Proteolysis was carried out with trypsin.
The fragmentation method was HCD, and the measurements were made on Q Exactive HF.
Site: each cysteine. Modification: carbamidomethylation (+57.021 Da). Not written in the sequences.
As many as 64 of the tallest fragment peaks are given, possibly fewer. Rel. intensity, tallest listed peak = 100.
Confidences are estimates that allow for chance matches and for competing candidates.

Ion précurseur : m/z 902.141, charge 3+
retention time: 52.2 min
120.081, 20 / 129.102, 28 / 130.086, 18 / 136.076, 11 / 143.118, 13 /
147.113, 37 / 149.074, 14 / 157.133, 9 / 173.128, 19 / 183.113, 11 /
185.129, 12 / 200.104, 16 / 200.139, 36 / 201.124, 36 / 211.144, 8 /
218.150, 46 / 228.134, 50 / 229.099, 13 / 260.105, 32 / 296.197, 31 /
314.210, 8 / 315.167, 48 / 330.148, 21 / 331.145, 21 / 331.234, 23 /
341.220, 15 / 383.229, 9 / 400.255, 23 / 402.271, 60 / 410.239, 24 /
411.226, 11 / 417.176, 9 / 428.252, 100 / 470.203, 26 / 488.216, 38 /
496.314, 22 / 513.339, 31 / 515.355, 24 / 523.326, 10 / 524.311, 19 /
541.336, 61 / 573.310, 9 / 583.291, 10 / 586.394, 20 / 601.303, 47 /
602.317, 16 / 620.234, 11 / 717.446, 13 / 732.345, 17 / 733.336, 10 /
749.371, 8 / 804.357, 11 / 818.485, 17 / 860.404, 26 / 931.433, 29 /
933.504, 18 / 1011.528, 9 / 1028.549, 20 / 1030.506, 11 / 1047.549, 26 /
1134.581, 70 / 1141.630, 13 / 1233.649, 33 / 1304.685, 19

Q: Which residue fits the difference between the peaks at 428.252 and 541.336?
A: A gap of 113.084 fits leucine or isoleucine (L/I), residue mass 113.084.

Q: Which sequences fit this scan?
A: ISLNIPMTSAIMQAVSNDTMAIALAK
Estimated probability: 99%

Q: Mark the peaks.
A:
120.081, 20 unknown / 129.102, 28 y1-H2O / 130.086, 18 y1-NH3 / 136.076, 11 unknown / 143.118, 13 unknown /
147.113, 37 y1 / 149.074, 14 unknown / 157.133, 9 internal-AI-CO / 173.128, 19 a2 / 183.113, 11 b2-H2O /
185.129, 12 internal-AI / 200.104, 16 internal-QA / 200.139, 36 y2-H2O / 201.124, 36 b2 / 211.144, 8 internal-IP /
218.150, 46 y2 / 228.134, 50 internal-LN / 229.099, 13 internal-PM / 260.105, 32 internal-MQ / 296.197, 31 b3-H2O /
314.210, 8 b3 / 315.167, 48 internal-SLN / 330.148, 21 internal-PMT / 331.145, 21 internal-MQA / 331.234, 23 y3 /
341.220, 15 internal-LNI / 383.229, 9 unknown / 400.255, 23 a4 / 402.271, 60 y4 / 410.239, 24 b4-H2O /
411.226, 11 b4-NH3 / 417.176, 9 unknown / 428.252, 100 b4 / 470.203, 26 unknown / 488.216, 38 internal-PMTSA /
496.314, 22 unknown / 513.339, 31 a5 / 515.355, 24 y5 / 523.326, 10 b5-H2O / 524.311, 19 b5-NH3 /
541.336, 61 b5 / 573.310, 9 unknown / 583.291, 10 unknown / 586.394, 20 y6 / 601.303, 47 internal-PMTSAI /
602.317, 16 unknown / 620.234, 11 unknown / 717.446, 13 unknown / 732.345, 17 unknown / 733.336, 10 unknown /
749.371, 8 unknown / 804.357, 11 unknown / 818.485, 17 y8 / 860.404, 26 unknown / 931.433, 29 unknown /
933.504, 18 y9 / 1011.528, 9 b10-NH3 / 1028.549, 20 b10 / 1030.506, 11 unknown / 1047.549, 26 y10 /
1134.581, 70 y11 / 1141.630, 13 b11 / 1233.649, 33 y12 / 1304.685, 19 y13

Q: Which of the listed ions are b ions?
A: b2, b3, b4, b5, b10 and b11.

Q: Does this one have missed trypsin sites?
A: None present.

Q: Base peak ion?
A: m/z 428.252 is b4: the first 4 residues (ISLN), charge 1+.